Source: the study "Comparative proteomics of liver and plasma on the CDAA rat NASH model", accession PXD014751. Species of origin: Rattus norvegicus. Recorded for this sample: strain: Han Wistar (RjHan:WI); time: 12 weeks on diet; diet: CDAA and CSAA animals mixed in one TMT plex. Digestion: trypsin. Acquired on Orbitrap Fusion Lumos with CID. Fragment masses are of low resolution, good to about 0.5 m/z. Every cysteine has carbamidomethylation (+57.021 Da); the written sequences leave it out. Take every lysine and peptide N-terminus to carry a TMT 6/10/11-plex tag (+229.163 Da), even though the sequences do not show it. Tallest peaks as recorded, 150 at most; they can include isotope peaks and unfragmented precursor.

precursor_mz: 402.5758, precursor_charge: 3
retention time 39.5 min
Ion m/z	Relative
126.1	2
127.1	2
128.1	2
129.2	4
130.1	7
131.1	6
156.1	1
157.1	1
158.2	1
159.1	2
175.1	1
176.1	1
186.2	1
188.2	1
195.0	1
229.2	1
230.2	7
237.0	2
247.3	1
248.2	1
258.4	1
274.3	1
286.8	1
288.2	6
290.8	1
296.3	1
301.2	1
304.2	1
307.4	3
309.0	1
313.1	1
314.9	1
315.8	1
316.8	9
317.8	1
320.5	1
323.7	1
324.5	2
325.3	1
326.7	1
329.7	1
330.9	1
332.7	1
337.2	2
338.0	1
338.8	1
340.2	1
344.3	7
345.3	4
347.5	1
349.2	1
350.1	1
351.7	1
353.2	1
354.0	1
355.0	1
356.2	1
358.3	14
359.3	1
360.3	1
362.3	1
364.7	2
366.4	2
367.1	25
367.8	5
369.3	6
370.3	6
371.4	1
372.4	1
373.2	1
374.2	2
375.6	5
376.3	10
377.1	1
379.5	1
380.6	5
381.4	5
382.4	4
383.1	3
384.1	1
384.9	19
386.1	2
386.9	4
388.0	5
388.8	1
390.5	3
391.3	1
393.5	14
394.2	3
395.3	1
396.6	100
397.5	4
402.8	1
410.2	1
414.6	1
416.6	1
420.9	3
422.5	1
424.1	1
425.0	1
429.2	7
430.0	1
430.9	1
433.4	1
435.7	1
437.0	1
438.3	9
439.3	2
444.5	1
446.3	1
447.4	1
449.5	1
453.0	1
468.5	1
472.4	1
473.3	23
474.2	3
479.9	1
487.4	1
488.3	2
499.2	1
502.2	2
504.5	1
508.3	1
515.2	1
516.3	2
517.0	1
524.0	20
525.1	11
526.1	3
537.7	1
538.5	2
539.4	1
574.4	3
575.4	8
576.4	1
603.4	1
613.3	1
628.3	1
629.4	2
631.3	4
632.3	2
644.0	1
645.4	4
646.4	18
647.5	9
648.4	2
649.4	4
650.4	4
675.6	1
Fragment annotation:
376.3: y1 +K
473.3: y2 +P
574.4: y3 +T
631.3: y4 +G
384.9: y5++ +H
438.3: b2 +AH
575.4: b3 +H
367.1: b5++ +GT
358.3: y1-H2O or b5-H2O++
396.6: precursor-H2O+++
377.1: y1 isotope
439.3: b2 isotope
474.2: y2 isotope
576.4: b3 isotope
632.3: y4 isotope
Proposed peptide: AHHGTPK, 95%
Calculated mass: 1204.7082 Da; Intensity explained: 42%; Backbone bonds with an ion: 5 of 6; Organism: Rattus norvegicus